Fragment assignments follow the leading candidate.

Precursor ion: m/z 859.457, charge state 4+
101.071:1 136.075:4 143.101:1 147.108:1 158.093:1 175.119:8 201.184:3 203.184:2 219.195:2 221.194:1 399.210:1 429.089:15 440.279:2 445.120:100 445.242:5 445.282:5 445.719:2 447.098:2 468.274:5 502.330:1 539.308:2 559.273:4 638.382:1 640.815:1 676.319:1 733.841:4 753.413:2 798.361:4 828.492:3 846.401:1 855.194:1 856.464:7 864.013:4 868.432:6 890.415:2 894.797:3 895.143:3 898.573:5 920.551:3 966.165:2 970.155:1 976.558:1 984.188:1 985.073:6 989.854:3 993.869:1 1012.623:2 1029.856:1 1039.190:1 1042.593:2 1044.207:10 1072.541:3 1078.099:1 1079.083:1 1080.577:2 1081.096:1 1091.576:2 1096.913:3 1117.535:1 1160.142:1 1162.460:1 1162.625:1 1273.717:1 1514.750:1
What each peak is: y1+ at 175.119, y18++ at 985.073, y8+ at 898.573, b1+ at 468.274, imm. Y at 136.075, y16++ at 864.013, y24+++ isotope at 895.143, y27+++ at 989.854, y15++ at 828.492, y17++ at 920.551, y24+++ at 894.797, y9+ at 1012.623, b2+ at 539.308, a1+ at 440.279, y26+++ at 966.165, b5+ at 890.415, y19++ at 1042.593, b4+ at 753.413, y20++ at 1078.099, b7+ at 1117.535, y18-NH3++ at 976.558, y1-NH3+ at 158.093, prec-NH3++++ at 855.194, b25-H2O++ at 1514.750, imm. Q at 101.071, y4+ at 502.330, b3+ at 638.382
Proposed sequence: (itraq8)-YAVDDVQYADEIASVLTSRNPSVLLTLR plus a sodium ion in place of a proton (+21.982 Da), site not determined
Estimated probability: 90%
Other contenders: none close

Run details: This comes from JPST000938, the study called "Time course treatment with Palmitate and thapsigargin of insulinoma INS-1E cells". The origin of the sample is Rattus rattus. Conditions of this sample: material: INS-1E insulinoma cells; strain: INS-1E. Proteins were digested with trypsin. Spectra were acquired by HCD fragmentation; the instrument was LTQ Orbitrap Velos.